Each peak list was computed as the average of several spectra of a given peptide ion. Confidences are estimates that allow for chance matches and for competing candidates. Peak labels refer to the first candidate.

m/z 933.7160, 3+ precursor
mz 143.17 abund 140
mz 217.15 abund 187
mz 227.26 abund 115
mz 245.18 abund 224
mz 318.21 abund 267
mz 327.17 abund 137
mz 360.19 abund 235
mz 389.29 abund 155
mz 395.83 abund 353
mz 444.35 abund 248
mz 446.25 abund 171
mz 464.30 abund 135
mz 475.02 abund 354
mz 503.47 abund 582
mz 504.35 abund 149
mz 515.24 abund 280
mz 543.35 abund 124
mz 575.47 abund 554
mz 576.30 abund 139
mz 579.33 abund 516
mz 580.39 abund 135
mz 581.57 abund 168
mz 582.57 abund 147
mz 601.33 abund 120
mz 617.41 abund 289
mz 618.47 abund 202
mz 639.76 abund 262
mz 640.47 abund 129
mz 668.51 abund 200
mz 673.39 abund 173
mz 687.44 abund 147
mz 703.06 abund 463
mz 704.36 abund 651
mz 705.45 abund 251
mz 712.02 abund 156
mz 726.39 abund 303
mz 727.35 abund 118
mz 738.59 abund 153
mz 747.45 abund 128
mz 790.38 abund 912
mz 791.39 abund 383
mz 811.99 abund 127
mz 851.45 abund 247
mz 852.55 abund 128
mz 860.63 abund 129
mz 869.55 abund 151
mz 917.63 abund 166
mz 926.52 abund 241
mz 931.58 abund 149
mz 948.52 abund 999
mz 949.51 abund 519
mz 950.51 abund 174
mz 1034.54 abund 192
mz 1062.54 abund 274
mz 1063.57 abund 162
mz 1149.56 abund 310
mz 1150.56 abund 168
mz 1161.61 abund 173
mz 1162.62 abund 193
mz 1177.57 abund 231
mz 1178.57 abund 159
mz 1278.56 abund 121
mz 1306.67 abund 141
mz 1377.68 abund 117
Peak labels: 318.21: y4, 389.29: y5 +A, 503.47: y7 +GG, 617.41: y8 +N, 704.36: y9 +S, 851.45: y10 +F, 948.52: y11 +P, 475.02: y11++, 1062.54: y12 +N, 1306.67: y14 +ED, 1377.68: y15 +A, 327.17: b2 +(ac)-M(ox)H, 464.30: b3 +H, 579.33: b4 +D, 790.38: b6 +PN, 395.83: b6++, 444.35: b7++ +P, 1034.54: b8 +F, 575.47: b9++ +D, 1278.56: b10 +E, 639.76: b10++, 668.51: b11++ +G, 712.02: b12++ +S, 747.45: b13++ +A, 811.99: b14++ +E, 869.55: b15++ +D, 926.52: b16++ +N, 738.59: b13-H2O++, 917.63: b16-H2O++, 446.25: y6 or b3-H2O, 1177.57: y13 or b21++, 504.35: y7 isotope, 580.39: b4 isotope, 705.45: y9 isotope, 791.39: b6 isotope, 852.55: y10 isotope, 949.51: y11 isotope, 1063.57: y12 isotope
Best match: (ac)-M(ox)HHDPNPFDEGSAEDNPFSNGGAGGGK - 99%
PTMs: acetylation on the N-terminus and oxidation on M1
Matched intensity: 69%
Bonds covered: 20 of 26
Order not shown by the fragments: M1-H2, P5-N6, G24-K27

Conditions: The sample comes from Zea mays. These are HCD spectra. Low-resolution MS/MS; allow 0.5 m/z on fragment masses.